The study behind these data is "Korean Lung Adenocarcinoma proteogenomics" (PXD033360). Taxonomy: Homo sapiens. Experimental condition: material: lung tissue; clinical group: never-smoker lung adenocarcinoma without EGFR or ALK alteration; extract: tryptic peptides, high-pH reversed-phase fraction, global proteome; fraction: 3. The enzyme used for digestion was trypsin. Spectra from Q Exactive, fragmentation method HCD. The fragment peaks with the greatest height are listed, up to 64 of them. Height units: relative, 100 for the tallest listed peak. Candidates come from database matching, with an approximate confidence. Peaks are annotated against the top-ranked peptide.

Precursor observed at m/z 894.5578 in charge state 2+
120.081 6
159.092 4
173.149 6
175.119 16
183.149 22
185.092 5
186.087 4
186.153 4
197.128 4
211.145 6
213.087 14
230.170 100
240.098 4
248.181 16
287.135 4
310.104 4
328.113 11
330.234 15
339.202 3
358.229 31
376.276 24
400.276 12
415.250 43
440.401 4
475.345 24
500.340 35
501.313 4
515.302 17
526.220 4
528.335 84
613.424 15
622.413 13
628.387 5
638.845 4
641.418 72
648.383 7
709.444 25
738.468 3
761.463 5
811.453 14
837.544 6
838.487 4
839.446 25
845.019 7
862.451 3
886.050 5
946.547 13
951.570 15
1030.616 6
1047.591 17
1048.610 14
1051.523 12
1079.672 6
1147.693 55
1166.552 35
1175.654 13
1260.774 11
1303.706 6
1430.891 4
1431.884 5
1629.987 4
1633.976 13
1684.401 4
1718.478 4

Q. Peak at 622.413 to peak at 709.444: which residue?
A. A difference of 87.031 is observed; it matches serine (S), residue mass 87.032.

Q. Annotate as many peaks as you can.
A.
- 475.35: y2 +K[TMT6plex]V
- 622.41: y3 +F
- 709.44: y4 +S
- 838.49: y5 +E
- 951.57: y6 +L
- 1147.69: y8 +PV
- 1260.77: y9 +L
- 1430.89: y11 +GL
- 358.23: b1 +[TMT6plex]-Q
- 415.25: b2 +G
- 528.34: b3 +L
- 641.42: b4 +L
- 738.47: b5 +P
- 837.54: b6 +V
- 1079.67: b8 +LE
- 330.23: a1
- 500.34: a3
- 613.42: a4
- 886.05: prec-NH3++
- 183.15: LP-CO internal
- 197.13: PV internal
- 211.15: LP internal
- 120.08: Imm-F
- 230.17: tag ion
- 1431.88: y11 M+1

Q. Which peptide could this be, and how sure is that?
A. [TMT6plex]-QGLLPVLESFK[TMT6plex]V
Conf.: almost certain

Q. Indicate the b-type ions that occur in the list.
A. b1, b2, b3, b4, b5, b6 and b8.

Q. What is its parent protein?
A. Apolipoprotein A-I (APOA1, P02647), residues 240 to 251.

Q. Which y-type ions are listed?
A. y2, y3, y4, y5, y6, y8, y9 and y11.